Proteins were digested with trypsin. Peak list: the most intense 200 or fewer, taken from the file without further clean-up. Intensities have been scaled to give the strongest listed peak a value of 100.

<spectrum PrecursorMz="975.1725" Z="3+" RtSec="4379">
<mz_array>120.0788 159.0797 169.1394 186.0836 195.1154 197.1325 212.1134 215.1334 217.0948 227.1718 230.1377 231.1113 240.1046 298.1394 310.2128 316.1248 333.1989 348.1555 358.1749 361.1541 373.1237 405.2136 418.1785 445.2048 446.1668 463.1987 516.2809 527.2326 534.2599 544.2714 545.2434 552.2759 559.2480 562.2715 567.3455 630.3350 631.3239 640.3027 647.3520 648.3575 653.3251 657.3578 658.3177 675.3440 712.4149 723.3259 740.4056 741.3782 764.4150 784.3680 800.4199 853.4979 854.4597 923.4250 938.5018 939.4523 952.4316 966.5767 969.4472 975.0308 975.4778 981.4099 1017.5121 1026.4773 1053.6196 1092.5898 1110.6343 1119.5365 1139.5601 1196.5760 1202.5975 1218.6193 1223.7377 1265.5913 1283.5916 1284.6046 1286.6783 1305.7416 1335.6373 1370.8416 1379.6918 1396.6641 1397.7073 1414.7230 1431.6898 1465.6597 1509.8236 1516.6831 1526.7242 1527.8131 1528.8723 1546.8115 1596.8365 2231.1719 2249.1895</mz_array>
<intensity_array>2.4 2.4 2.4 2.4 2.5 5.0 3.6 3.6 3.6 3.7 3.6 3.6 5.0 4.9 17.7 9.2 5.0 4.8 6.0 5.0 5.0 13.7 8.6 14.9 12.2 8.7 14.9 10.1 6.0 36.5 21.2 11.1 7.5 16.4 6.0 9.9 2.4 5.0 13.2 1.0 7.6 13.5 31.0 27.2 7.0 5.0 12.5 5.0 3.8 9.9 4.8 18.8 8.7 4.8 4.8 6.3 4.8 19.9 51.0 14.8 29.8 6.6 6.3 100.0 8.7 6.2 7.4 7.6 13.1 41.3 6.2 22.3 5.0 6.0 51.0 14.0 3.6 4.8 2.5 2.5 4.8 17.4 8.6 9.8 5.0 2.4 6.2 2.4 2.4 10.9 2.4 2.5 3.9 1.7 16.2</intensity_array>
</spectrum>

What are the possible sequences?
NSGGFVLPPSYVPVILSGLGGQMTFTER, probability 99%

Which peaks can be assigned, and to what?
* 1026.4773 = y9
* 969.4472 = y8
* 1283.5916 = y12
* 1196.5760 = y11
* 544.2714 = b6-H2O
* 658.3177 = b7-NH3
* 675.3440 = b7
* 1218.6193 = b12
* 545.2434 = b6-NH3
* 310.2128 = internal VLP
* 1396.6641 = y13
* 562.2715 = b6
* 2249.1895 = y21
* 445.2048 = internal PPSY
* 1284.6046 = y12 iso1
* 405.2136 = y3
* 657.3578 = b7-H2O
* 647.3520 = a7
* 1139.5601 = y10
* 446.1668 = b5-NH3
* 552.2759 = y4
* 1527.8131 = b15
* 784.3680 = y6
* 1414.7230 = b14
* 316.1248 = b4
* 463.1987 = b5
* 418.1785 = internal GQMT
* 1397.7073 = b14-NH3
* 1119.5365 = b11
* 653.3251 = y5
* 939.4523 = b10-NH3
* 1509.8236 = y14
* 534.2599 = y4-H2O
* 567.3455 = internal PVILSG
* 1265.5913 = y12-H2O
* 197.1325 = internal VP
* 361.1541 = internal QMT
* 348.1555 = internal PSY
* 938.5018 = b10-H2O
* 952.4316 = y8-NH3
* 1379.6918 = y13-NH3
* 227.1718 = internal IL
* 231.1113 = a3
* 195.1154 = internal PP
* 120.0788 = Imm-F
* 186.0836 = internal GQ
* 2231.1719 = y21-H2O
* 648.3575 = a7 iso1